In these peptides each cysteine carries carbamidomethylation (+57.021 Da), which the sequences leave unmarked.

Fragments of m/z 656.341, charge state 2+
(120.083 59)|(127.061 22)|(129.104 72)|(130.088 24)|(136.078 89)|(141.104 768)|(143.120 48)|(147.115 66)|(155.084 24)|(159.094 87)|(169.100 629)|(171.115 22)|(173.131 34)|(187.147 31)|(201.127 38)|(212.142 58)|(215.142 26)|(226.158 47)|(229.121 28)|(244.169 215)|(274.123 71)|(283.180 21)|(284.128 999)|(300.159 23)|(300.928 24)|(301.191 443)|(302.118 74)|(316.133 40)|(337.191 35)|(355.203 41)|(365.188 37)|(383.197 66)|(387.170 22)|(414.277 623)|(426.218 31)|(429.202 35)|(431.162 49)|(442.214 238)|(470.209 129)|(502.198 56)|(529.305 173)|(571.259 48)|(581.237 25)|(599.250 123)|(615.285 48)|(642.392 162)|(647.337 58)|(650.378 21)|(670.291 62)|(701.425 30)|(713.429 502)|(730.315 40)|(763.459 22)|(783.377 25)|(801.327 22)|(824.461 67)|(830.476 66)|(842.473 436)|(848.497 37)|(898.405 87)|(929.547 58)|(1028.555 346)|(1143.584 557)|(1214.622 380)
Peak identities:
y1 +K	147.115
y2 +P	244.169
y3 +G	301.191
y4 +I	414.277
y5 +D	529.305
y6 +L	642.392
y7 +A	713.429
y8 +E	842.473
y9 +W	1028.555
y10 +D	1143.584
y11 +A	1214.622
b2 +PA	169.100
b3 +D	284.128
b4 +W	470.209
b5 +E	599.250
b6 +A	670.291
b7 +L	783.377
b8 +D	898.405
y1-18	129.104
y1-17	130.088
y2-18	226.158
y3-18	283.180
y8-18	824.461
a2	141.104
a4	442.214
a5	571.259
precursor-18^2	647.337
int(IG-28)	143.120
int(GP)	155.084
int(IG)	171.115
int(LD-28)	201.127
int(LD)	229.121
int(DW-28)	274.123
int(ALD)	300.159
int(DW)	302.118
int(WE)	316.133
int(DIGP)	383.197
int(WEA)	387.170
int(EALD)	429.202
int(DWE)	431.162
int(ADWE)	502.198
imm(W)	159.094
Candidate: PADWEALDIGPK (prob. 99%)
PTMs: none | Calculated mass: 1310.6507 Da | Matched intensity: 90% | Bonds covered: 11 of 11 | Taxon: Brochothrix thermosphacta | Measured neutral mass: 1310.667 Da | Peptide ends: one end was not made by the enzyme | Order not shown by the fragments: none

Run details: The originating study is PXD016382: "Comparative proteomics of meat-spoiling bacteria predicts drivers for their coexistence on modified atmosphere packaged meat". The sample: material: bacterial cells; medium: meat simulation medium; time: exponential growth phase. The digesting enzyme was trypsin. Tandem mass spectra were obtained on Q Exactive HF-X by means of HCD fragmentation.